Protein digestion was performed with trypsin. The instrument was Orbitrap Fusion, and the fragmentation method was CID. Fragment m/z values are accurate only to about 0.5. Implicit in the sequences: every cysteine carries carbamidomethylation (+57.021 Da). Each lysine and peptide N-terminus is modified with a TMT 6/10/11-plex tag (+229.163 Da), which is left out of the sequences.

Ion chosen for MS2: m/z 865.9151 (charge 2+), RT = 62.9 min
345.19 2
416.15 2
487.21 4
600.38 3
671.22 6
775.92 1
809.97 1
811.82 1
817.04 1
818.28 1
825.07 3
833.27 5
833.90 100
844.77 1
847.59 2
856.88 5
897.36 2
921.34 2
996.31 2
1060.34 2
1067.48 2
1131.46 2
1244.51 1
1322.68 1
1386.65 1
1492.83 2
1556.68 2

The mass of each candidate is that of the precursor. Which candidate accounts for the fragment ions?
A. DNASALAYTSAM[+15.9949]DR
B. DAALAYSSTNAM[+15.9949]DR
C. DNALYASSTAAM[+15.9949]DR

B, i.e. DAALAYSSTNAM[+15.9949]DR. Matched fragment ions of the b and y series: 3 for A, 13 for B and 3 for C.

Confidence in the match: 99%
Fragment ions: {"b5": 671.22, "precursor-18^2": 856.88, "b3": 487.21, "b4": 600.38, "y10": 1131.46, "b13": 1556.68, "b1": 345.19, "b7": 921.34, "y9": 1060.34, "b2": 416.15}